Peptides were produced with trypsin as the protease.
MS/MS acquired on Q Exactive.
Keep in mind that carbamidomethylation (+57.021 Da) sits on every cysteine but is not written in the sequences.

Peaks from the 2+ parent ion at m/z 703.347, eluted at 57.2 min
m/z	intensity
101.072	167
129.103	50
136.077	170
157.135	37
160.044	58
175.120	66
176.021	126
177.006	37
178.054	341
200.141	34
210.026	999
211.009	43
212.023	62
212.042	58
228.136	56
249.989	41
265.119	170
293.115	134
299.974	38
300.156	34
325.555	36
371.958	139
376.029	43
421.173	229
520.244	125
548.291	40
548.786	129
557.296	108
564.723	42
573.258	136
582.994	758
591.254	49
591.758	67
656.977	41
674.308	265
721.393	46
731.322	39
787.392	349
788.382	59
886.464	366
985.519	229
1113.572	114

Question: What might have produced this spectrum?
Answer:
- YEQVVLTHTCR (99%)

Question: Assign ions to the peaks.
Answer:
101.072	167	immonium Q
129.103	50	unassigned
136.077	170	immonium Y
157.135	37	unassigned
160.044	58	unassigned
175.120	66	y1
176.021	126	unassigned
177.006	37	unassigned
178.054	341	unassigned
200.141	34	internal-QV-CO
210.026	999	unassigned
211.009	43	unassigned
212.023	62	unassigned
212.042	58	unassigned
228.136	56	internal-QV
249.989	41	unassigned
265.119	170	a2
293.115	134	b2
299.974	38	unassigned
300.156	34	unassigned
325.555	36	unassigned
371.958	139	unassigned
376.029	43	unassigned
421.173	229	b3
520.244	125	b4
548.291	40	y9-H2O++
548.786	129	y9-NH3++
557.296	108	y9++
564.723	42	unassigned
573.258	136	y4
582.994	758	unassigned
591.254	49	unassigned
591.758	67	unassigned
656.977	41	unassigned
674.308	265	y5
721.393	46	unassigned
731.322	39	unassigned
787.392	349	y6
788.382	59	unassigned
886.464	366	y7
985.519	229	y8
1113.572	114	y9

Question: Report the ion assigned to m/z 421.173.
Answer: At m/z 421.173 the ion is b3, which denotes the first 3 residues (YEQ), charge 1+.